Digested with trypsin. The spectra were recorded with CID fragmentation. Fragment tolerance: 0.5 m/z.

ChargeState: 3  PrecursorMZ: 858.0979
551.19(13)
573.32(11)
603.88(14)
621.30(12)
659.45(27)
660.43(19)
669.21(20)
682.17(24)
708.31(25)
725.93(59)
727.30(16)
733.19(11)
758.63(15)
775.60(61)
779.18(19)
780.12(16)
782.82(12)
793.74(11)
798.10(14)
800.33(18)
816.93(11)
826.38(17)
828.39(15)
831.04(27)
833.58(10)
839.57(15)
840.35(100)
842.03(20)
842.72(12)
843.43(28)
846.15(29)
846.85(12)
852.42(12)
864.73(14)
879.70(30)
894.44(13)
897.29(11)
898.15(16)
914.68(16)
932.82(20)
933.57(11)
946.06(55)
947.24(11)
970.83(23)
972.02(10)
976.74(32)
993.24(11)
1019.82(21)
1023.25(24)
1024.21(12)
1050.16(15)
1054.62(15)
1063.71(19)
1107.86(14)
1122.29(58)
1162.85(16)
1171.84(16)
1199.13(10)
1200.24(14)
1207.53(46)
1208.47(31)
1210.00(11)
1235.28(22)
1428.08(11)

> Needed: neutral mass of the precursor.
Taking the proton mass 1.00728 off the m/z and then multiplying by 3 gives 2571.272 Da.

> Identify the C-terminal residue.
R, that is, arginine.

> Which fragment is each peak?
669.21 → b11++
682.17 → b4+
725.93 → b12++
775.60 → b13++
779.18 → y8+
840.35 → b14++
897.29 → y18++ or b15++
932.82 → b16++
946.06 → y19++
976.74 → b17++
1019.82 → b18++
1023.25 → y10+
1024.21 → y10+ iso1
1122.29 → y11+

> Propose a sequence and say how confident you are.
[TMT6plex]-DSHLPPSSSSLLVEDASSSTGNR
Reliability: 99%

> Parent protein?
Regulator of G-protein signaling 14 (Rgs14, P97492, Mus musculus), residues 473 to 495.

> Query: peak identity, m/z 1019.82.
It is b18++ at m/z 1019.82: the first 18 residues (DSHLPPSSSSLLVEDASS), charge 2+.

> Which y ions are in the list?
y8, y10, y11 and y19.